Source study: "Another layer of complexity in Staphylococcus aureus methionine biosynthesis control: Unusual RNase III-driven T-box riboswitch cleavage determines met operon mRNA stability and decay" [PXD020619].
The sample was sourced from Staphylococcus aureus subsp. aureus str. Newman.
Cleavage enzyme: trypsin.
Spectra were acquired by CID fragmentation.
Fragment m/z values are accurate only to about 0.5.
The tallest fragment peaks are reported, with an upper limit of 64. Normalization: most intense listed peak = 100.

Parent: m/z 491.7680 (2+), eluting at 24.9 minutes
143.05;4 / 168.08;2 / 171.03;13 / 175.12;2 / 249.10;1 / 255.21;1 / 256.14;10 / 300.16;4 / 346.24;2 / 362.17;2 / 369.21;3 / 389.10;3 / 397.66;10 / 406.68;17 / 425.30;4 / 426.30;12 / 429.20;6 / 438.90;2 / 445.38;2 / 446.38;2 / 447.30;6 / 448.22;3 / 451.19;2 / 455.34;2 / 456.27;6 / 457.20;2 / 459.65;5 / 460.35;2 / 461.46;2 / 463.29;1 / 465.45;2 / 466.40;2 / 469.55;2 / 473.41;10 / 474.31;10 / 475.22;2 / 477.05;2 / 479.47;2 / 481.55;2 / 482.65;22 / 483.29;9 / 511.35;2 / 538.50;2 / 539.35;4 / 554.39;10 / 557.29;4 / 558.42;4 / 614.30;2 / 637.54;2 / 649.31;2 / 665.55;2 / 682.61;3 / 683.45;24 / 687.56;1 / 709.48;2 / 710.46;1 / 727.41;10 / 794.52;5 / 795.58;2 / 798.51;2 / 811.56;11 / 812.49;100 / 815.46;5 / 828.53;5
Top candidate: AVEEQGITK(+8.01)
Confidence: very high
Formula: C35[13C]6H71N9[15N]2O16
Share of listed intensity explained: 65%
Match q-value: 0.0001
Order not fixed by the main ion series: none
Peak annotations: 143.05 -> a2, 171.03 -> b2, 256.14 -> y2, 300.16 -> b3, 369.21 -> y3, 406.68 -> y7++, 426.30 -> y4, 429.20 -> b4, 456.27 -> y8++, 482.65 -> prec-H2O++, 539.35 -> b5-H2O, 554.39 -> y5, 557.29 -> b5, 683.45 -> y6, 727.41 -> b7, 794.52 -> y7-H2O, 795.58 -> y7-H2O isotope, 812.49 -> y7, 828.53 -> b8